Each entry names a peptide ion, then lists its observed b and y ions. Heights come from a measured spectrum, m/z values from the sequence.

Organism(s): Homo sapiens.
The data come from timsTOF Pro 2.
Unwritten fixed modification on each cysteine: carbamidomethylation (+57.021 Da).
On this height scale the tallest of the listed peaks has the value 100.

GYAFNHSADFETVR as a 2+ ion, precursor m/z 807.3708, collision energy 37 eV
(221.092,26) [b2];
(274.187,22) [y2];
(292.129,46) [b3];
(375.235,23) [y3];
(439.198,34) [b4];
(504.278,21) [y4];
(553.241,10) [b5];
(651.346,100) [y5];
(690.299,56) [b6];
(766.373,24) [y6];
(777.331,37) [b7];
(837.410,69) [y7];
(848.369,12) [b8];
(924.442,96) [y8];
(963.396,14) [b9];
(1061.501,58) [y9];
(1110.464,10) [b10];
(1175.544,37) [y10];
(1239.506,5) [b11];
(1322.612,36) [y11];
(1340.554,6) [b12];
(1393.650,12) [y12];
(1439.623,6) [b13]

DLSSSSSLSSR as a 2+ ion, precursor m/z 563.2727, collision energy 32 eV
(316.150,27) [b3];
(349.183,38) [y3];
(462.267,70) [y4];
(490.214,56) [b5];
(549.299,43) [y5];
(636.331,100) [y6];
(723.363,85) [y7];
(810.395,26) [y8];
(897.427,88) [y9]

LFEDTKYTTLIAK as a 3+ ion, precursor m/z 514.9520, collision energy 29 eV
(261.160,100) [b2];
(331.234,46) [y3];
(444.318,23) [y4];
(499.745,65) [b8++];
(505.229,11) [b4];
(519.813,56) [y9++];
(545.366,71) [y5];
(577.327,50) [y10++];
(641.848,100) [y11++];
(646.413,70) [y6];
(715.382,11) [y12++];
(809.477,42) [y7];
(937.572,36) [y8];
(1153.646,21) [y10]

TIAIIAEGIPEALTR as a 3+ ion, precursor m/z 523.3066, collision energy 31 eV
(343.695,97) [y6++];
(399.260,66) [b4];
(460.288,86) [y4];
(512.344,17) [b5];
(589.330,72) [y5];
(686.383,100) [y6]

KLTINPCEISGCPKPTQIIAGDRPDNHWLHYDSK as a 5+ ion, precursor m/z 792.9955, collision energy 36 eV
(456.318,51) [b4];
(512.235,66) [y4];
(600.283,29) [y9++];
(649.294,26) [y5];
(905.916,49) [y15++];
(1019.000,35) [y17++];
(1182.080,18) [y20++];
(1373.655,100) [b12]

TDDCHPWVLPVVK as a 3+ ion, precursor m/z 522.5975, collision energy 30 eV
(246.181,22) [y2];
(332.109,16) [b3];
(442.302,100) [y4];
(492.139,15) [b4];
(555.386,26) [y5];
(629.198,32) [b5];
(654.455,32) [y6];
(726.251,25) [b6];
(732.869,34) [y12++];
(937.587,16) [y8];
(1011.399,9) [b8];
(1320.604,33) [b11]

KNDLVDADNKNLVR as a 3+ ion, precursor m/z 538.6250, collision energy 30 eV
(358.172,6) [b3];
(372.230,25) [y6++];
(387.271,16) [y3];
(429.743,38) [y7++];
(436.211,26) [b8++];
(465.262,38) [y8++];
(471.256,51) [b4];
(501.314,76) [y4];
(522.775,30) [y9++];
(570.325,14) [b5];
(572.309,24) [y10++];
(614.302,44) [b11++];
(628.852,16) [y11++];
(629.409,21) [y5];
(685.352,31) [b6];
(686.365,16) [y12++];
(743.452,100) [y6];
(858.479,16) [y7];
(871.416,33) [b8];
(929.516,45) [y8];
(1044.543,39) [y9];
(1143.612,38) [y10]